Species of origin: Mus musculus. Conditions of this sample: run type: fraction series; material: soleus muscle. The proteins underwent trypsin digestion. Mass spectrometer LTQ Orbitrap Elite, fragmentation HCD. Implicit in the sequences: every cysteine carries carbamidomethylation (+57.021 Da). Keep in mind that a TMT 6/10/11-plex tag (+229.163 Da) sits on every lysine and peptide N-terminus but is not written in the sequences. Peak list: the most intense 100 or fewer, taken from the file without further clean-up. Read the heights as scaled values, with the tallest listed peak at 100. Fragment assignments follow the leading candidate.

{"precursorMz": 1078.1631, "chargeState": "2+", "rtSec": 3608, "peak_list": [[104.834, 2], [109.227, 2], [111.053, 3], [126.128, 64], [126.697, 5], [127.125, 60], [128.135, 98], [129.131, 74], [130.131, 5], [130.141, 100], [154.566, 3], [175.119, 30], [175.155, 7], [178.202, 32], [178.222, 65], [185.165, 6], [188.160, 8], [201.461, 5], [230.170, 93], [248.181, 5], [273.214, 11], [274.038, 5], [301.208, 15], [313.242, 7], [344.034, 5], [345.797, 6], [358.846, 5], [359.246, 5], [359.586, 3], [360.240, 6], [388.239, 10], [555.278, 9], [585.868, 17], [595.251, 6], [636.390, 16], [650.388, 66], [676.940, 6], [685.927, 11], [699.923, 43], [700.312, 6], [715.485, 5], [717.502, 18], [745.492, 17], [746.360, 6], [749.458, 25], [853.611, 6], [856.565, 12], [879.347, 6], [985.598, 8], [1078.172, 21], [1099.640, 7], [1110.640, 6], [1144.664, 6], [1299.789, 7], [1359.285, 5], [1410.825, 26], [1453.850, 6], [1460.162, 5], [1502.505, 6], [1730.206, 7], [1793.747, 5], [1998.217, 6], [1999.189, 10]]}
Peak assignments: 175.119: y1 +R; 359.246: y3 +AI; 856.565: y8; 985.598: y9 +E; 1099.640: y10 +N; 1410.825: y13 +PTL; 301.208: b1 +A; 388.239: b2 +S; 745.492: b3 +K; 1299.789: b8; 650.388: b8(2+); 699.923: b9(2+) +V; 749.458: b10(2+) +V; 273.214: a1; 360.240: a2; 717.502: a3; 1078.172: p(2+); 555.278: int(PTLNE); 230.170: tag ion; 126.128: reporter ion; 127.125: reporter ion; 128.135: reporter ion; 129.131: reporter ion; 130.131: reporter ion; 130.141: reporter ion
Plausible peptides:
1. ASKPTLNEVVIVSAIR (confidence 0.99)
Mods: only the fixed ones | Formula: C91[13C]8H173N23[15N]2O27 | Theoretical neutral mass: 2154.3142 Da | Intensity explained: 72% | Cleavages seen: 10 of 15 | Source protein: Acetyl-CoA acetyltransferase, mitochondrial (Acat1, Q8QZT1) | Location: 31-46 | Residues the ladder does not order: P4-L6, I11-S13, A14-I15